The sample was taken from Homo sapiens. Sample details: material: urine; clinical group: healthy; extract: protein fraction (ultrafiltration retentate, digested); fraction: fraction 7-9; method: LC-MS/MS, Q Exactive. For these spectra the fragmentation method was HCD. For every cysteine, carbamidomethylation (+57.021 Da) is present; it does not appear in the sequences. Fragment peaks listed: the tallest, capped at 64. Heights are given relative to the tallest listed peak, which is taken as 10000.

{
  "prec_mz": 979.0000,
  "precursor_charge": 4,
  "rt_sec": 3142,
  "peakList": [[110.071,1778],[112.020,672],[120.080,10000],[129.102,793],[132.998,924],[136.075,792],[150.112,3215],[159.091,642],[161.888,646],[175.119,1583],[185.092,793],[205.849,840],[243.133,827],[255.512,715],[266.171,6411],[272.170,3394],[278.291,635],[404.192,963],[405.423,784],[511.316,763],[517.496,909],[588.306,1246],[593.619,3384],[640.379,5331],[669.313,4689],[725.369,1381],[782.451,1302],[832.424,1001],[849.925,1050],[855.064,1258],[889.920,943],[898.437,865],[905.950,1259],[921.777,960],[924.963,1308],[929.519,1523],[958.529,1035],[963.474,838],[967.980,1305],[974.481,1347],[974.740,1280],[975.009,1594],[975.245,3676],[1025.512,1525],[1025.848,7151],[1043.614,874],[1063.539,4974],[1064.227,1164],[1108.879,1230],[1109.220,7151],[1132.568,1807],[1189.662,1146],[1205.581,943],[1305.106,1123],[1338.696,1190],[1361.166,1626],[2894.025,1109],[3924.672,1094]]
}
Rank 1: FGAQLAHIQALISGIEAQLGDVRADSERQNQEYQR via the M+1 peak
Confidence: 0.60
Matched peaks:
y(1): 175.119
y(10)^2+: 669.313
y(14)^2+: 889.920
y(14)^3+: 593.619
y(27)^3+: 1025.512
y(29)^3+: 1108.879
y(30)^3+: 1132.568
b(4): 404.192
b(6): 588.306
b(7): 725.369
prec-NH3^4+: 974.481
imm. H: 110.071
imm. F: 120.080
imm. Y: 136.075
prec-NH3^4+ isotope: 974.740
y(27)^3+ isotope: 1025.848
y(29)^3+ isotope: 1109.220